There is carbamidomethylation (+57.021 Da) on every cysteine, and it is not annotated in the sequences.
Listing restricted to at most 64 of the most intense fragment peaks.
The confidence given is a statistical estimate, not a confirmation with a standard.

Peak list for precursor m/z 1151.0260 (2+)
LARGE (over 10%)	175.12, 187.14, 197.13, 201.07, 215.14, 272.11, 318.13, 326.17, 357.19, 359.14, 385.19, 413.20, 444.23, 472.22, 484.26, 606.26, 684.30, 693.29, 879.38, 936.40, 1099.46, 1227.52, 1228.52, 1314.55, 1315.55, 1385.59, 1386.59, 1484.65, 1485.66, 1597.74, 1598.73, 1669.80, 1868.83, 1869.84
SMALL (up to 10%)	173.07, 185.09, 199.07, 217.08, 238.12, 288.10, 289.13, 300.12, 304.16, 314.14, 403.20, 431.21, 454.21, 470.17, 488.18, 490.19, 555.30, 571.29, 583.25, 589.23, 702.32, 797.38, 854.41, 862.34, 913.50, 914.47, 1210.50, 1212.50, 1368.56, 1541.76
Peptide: [Acetyl]-TESLCALVASQYGWSGNMER
P(correct): 0.90
Not ruled out: none in contention
Modified residues: acetylation on the N-terminus | Calculated monoisotopic mass: 2300.0202 Da | Precursor error: +7.5 ppm | Explained intensity: 59% | Organism: Homo sapiens | Order not shown by the fragments: T1-A6, G16-M18
Annotated peaks: {"175.12": "y1", "304.16": "y2", "444.23": "internal CALV", "589.23": "y5-NH3", "606.26": "y5", "684.30": "y12-H2O²⁺", "693.29": "y6", "879.38": "y7", "936.40": "y8", "1099.46": "y9", "1210.50": "y10-NH3", "1227.52": "y10", "1228.52": "y10+i", "1314.55": "y11", "1315.55": "y11+i", "1368.56": "y12-NH3", "1385.59": "y12", "1386.59": "y12+i", "1484.65": "y13", "1485.66": "y13+i", "1597.74": "y14"}

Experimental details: The sample originates from Homo sapiens. The sample: material: colon mucosa biopsy; clinical group: rheumatoid arthritis, gastrointestinal healthy; method: label-free LC-MS/MS, Q Exactive Plus, positive DDA. The data were collected using HCD fragmentation.